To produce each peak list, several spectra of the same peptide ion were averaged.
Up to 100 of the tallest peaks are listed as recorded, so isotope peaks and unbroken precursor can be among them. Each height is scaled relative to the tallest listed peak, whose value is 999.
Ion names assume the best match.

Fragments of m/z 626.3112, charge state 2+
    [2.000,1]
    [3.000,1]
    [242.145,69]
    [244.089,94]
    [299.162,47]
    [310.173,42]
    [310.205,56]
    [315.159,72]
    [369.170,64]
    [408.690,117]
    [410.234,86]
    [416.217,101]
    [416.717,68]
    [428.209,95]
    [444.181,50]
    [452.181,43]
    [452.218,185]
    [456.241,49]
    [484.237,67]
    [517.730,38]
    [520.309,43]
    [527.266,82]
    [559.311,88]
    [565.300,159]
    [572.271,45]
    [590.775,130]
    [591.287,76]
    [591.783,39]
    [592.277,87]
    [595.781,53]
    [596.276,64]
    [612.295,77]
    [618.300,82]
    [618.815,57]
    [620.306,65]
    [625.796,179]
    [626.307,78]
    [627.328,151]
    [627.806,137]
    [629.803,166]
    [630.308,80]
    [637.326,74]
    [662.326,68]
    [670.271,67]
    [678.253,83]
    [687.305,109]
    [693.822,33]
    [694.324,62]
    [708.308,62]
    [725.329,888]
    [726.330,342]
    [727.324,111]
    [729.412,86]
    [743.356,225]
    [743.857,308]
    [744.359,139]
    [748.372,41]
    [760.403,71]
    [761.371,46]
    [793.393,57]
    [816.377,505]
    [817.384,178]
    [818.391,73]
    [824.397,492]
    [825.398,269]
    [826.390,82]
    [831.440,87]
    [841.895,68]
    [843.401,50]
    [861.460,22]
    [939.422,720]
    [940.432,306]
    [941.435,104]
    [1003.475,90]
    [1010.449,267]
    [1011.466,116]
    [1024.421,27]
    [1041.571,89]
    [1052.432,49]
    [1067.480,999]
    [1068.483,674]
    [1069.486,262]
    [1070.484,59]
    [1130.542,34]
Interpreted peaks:
452.218  y3 +NYR
565.300  y4 +I
725.329  y5 +C[Carbamidomethyl]
824.397  y6 +V
939.422  y7 +D
1010.449  y8 +A
1067.480  y9 +G
590.775  y10 2+ +L
242.145  b3 +ALG
428.209  b5 +AD
527.266  b6 +V
687.305  b7 +C[Carbamidomethyl]
708.308  y5-NH3
626.307  prec 2+
244.089  int GAD
726.330  y5 isotope
727.324  y5 2nd isotope
825.398  y6 isotope
826.390  y6 2nd isotope
940.432  y7 isotope
941.435  y7 2nd isotope
1011.466  y8 isotope
1068.483  y9 isotope
1069.486  y9 2nd isotope
1070.484  y9 3rd isotope
Shortlist: {"ALGADVC[Carbamidomethyl]INYR": "confident, 99%"}
Chemical formula: C53H86N16O17S; Matched intensity: 57%; Backbone bonds with an ion: 8 of 10; Stretches of unproven order: N9-R11

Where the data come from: Sample source (organism): Zea mays. The fragments were produced by CID.